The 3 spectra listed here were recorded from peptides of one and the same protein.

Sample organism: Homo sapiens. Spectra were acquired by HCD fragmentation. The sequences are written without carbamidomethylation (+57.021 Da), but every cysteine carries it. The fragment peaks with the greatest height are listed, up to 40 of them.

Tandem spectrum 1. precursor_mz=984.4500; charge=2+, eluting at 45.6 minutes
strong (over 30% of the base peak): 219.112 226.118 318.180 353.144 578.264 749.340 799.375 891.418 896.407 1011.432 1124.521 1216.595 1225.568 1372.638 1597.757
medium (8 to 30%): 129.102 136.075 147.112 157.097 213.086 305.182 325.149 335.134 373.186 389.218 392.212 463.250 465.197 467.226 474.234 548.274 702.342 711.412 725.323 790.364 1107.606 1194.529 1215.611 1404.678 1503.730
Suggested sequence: EGPSPQFTLDFGNDASSAK (prob. 99%)
Fragment annotation: y(10) 1011.432 | y(15)++ 799.375 | y(12) 1225.568 | y(9) 896.407 | int(PQ) 226.118 | y(13) 1372.638 | y(11) 1124.521 | y(15) 1597.757 | y(8) 749.340 | b(4)-H2O 353.144 | y(17)++ 891.418 | int(PQF) 373.186 | y(15)-H2O++ 790.364 | y(4) 392.212 | y(5) 463.250 | b(7)-H2O 725.323 | int(PQFTLD) 702.342 | y(3) 305.182 | y(1)-H2O 129.102 | int(PQFT) 474.234 | y(1) 147.112

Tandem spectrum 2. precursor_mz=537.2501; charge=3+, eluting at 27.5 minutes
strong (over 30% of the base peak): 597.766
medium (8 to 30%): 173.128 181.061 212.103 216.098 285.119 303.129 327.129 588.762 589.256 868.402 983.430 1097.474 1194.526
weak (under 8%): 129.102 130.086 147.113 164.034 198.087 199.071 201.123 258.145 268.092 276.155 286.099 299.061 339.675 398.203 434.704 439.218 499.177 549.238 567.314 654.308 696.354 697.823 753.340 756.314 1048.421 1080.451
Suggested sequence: SQSLPNDGDEKYEK (prob. 99%)
Fragment annotation: y(10)++ 597.766 | b(2) 216.098 | int(SL-CO) 173.128 | y(10) 1194.526 | y(10)-NH3++ 589.256 | y(9) 1097.474 | y(8) 983.430 | y(7) 868.402 | b(3)-H2O 285.119 | int(PND) 327.129 | int(PN) 212.103 | y(10)-H2O++ 588.762 | b(3) 303.129 | y(11)++ 654.308 | b(2)-NH3 199.071 | y(5) 696.354 | y(1)-H2O 129.102 | y(1) 147.113 | y(3) 439.218 | y(9)++ 549.238 | y(12)++ 697.823 | int(PNDGD) 499.177 | y(4) 567.314 | int(SL) 201.123 | y(1)-NH3 130.086 | b(3)-NH3 286.099 | y(2) 276.155 | y(13)-NH3++ 753.340 | b(2)-H2O 198.087 | y(7)++ 434.704 | y(2)-H2O 258.145 | y(9)-NH3 1080.451 | b(4)-H2O 398.203 | y(5)-H2O++ 339.675

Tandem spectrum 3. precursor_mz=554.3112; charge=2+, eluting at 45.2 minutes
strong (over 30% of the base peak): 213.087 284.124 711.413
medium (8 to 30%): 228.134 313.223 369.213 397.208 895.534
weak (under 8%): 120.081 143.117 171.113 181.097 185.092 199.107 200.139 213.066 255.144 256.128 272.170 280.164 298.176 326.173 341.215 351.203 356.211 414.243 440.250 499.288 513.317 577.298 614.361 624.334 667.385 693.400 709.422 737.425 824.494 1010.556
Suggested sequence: PDALPTVAAPR (prob. 99%)
Fragment annotation: y(7) 711.413 | b(3) 284.124 | b(2) 213.087 | a(4) 369.213 | b(4) 397.208 | y(9) 895.534 | y(10) 1010.556 | y(8) 824.494 | a(2) 185.092 | y(6) 614.361 | int(VA-CO) 143.117 | int(PT-H2O) 181.097 | int(VA) 171.113 | y(7)-H2O 693.400 | y(4) 414.243 | y(2)-NH3 255.144 | int(PTV-H2O) 280.164 | y(2) 272.170 | int(PTVAA) 440.250 | y(7)++ 356.211 | b(6)-H2O 577.298 | int(PT) 199.107 | a(3) 256.128 | y(5) 513.317 | int(PTV) 298.176

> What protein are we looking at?
Programmed cell death protein 2-like (PDCD2L, Q9BRP1).

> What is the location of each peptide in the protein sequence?
PDALPTVAAPR (36-46), EGPSPQFTLDFGNDASSAK (136-154), SQSLPNDGDEKYEK (227-240).

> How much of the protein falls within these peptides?
The sequence coverage is 44 of 358 residues, equal to 12%.